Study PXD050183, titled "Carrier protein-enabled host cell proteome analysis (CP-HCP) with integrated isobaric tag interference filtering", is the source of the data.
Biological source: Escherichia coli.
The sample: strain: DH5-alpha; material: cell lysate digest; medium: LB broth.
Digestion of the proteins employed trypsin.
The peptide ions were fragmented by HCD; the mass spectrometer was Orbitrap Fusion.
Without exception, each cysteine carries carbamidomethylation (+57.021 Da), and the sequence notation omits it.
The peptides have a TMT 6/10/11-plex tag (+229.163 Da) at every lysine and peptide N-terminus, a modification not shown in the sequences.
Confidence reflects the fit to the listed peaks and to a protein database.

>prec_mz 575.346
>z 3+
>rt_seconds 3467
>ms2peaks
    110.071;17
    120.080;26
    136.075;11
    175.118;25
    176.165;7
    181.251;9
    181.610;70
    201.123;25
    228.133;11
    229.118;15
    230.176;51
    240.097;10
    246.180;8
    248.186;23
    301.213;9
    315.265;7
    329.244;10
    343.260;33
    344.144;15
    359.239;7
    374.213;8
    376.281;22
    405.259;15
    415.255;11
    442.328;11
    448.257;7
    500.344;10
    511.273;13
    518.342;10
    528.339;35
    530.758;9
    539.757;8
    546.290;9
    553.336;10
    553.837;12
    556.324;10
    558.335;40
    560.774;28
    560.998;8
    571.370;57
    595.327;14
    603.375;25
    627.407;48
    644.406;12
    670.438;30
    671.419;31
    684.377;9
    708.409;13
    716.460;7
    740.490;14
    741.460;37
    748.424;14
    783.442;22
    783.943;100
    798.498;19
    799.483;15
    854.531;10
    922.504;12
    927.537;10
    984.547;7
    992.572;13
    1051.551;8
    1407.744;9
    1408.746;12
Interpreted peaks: y1 175.118 | y3 359.239 | y6 644.406 | y7 741.460 | y9 984.547 | b2 415.255 | b3 528.339 | b4 627.407 | b5 740.490 | b6 854.531 | a3 500.344
Potential peptides:
1. QGIVLNEPSVVAIR (99%)
Modified residues: only the fixed ones; Molecular formula: C74[13C]4H135N20[15N]O22; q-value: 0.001; Protein match: Cell shape-determining protein MreB (mreB, P0A9X4); Protein positions: 29-42; Protein's organism: Escherichia coli; Termini: one end was not made by the enzyme